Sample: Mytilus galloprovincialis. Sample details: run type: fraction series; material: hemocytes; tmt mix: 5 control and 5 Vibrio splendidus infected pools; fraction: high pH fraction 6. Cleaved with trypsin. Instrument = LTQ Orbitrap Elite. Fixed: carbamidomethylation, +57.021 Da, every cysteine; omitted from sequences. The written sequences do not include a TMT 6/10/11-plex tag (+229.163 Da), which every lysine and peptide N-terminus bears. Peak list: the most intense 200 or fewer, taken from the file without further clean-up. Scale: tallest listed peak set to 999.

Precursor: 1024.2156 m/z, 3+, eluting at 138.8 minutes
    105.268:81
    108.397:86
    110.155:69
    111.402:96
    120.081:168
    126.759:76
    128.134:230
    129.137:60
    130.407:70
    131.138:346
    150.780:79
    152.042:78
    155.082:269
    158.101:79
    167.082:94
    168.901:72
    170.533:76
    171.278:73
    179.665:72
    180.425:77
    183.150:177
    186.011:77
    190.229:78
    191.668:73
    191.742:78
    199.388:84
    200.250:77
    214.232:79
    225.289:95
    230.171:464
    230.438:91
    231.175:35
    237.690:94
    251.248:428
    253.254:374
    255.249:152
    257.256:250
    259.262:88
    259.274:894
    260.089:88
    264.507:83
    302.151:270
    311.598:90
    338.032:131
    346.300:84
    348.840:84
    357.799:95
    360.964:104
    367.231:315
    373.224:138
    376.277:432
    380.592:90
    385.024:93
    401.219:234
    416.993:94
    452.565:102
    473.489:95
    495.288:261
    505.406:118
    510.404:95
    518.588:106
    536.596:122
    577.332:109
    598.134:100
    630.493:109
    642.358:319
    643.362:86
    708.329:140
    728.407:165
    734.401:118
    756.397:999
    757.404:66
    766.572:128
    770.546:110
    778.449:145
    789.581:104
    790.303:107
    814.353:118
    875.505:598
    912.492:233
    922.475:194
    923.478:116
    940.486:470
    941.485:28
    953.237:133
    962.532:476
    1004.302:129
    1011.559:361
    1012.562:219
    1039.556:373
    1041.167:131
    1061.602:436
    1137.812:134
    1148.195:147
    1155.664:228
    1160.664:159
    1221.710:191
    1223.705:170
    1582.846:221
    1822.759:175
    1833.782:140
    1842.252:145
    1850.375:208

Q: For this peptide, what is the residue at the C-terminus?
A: K, lysine.

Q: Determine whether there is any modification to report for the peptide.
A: No, none to report.

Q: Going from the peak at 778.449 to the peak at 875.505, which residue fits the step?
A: Observed difference: 97.056. Matching residue: proline (P). Residue mass: 97.053.

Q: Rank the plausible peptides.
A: HQFNPSVPISGDTPGFVVSPSLSDK, probability 0.99

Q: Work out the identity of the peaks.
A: b4 756.397, y6 875.505, y7 962.532, b6 940.486, tag ion 230.171, y8 1061.602, y1 376.277, b7 1039.556, a7 1011.559, tag reporter 131.138, b3 642.358, b1 367.231, int PGF 302.151, b2 495.288, int PGFV 401.219, a6 912.492, tag reporter 128.134, a7 isotope 1012.562, b6-H2O 922.475, immonium F 120.081, a4 728.407, y9 1160.664, y5 778.449, b6-H2O isotope 923.478, int SGD 260.089, b3 isotope 643.362, b4 isotope 757.404, tag reporter 129.137, tag ion isotope 231.175, b6 isotope 941.485

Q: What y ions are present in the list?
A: y1, y5, y6, y7, y8 and y9.

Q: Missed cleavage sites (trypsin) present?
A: Count: 0.

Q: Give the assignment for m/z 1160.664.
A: Assignment for m/z 1160.664: y9, i.e. the last 9 residues (VVSPSLSDK), charge 1+.

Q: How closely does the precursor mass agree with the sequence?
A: Referenced to the computed m/z of 1024.2132, the error is +2.4 ppm.